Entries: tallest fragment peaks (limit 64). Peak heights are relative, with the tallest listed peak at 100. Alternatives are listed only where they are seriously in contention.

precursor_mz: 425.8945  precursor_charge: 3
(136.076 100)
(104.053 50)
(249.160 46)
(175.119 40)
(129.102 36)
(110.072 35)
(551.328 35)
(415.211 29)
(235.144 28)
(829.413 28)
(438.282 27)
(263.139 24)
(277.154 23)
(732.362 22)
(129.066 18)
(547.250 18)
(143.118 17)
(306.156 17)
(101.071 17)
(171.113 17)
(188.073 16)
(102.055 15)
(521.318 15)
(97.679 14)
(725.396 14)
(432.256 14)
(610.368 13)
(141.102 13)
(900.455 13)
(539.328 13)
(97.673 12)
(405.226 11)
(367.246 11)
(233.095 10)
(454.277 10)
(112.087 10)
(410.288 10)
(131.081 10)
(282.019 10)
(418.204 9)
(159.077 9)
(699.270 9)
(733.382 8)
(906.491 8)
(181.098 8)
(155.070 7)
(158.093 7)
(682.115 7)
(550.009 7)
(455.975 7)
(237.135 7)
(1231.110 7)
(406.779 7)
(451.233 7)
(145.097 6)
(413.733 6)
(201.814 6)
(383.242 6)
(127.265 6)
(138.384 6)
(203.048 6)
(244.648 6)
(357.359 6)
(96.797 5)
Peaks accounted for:
- 175.119: y1 +R
- 418.204: y3 +QD
- 547.250: y4 +E
- 732.362: y6 +GK
- 829.413: y7 +P
- 415.211: y7^2+
- 900.455: y8 +A
- 277.154: b2 +IY
- 158.093: y1-NH3
- 249.160: a2
- 101.071: immonium Q
- 102.055: immonium E
- 112.087: immonium R-NH3
- 136.076: immonium Y
Rank 1: IYVAPGKEQDR
Posterior probability: 0.99
Mods: none
Formula: C56H90N16O18
Share of listed intensity explained: 36%
Protein match: Uncharacterized protein (LtaPh_3670100, A0A640L1X1)
Protein positions: 141-151
Neutral mass: 1274.662 Da
Stretches of unproven order: I1-Y2, G6-K7, Q9-D10
Probable co-eluting peptide: RPLATADPAHVK, charge 3, m/z 425.91; its peaks: b3 367.246, y3 383.242, b4 438.282, y4 454.277, b5 539.328, y5 551.328, b6 610.368, b7 725.396

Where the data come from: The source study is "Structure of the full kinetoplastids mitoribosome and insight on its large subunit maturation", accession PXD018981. The study covers Leishmania tarentolae and Trypanosoma cruzi cruzi. The protease used was trypsin. Spectra were recorded on Q Exactive using HCD fragmentation.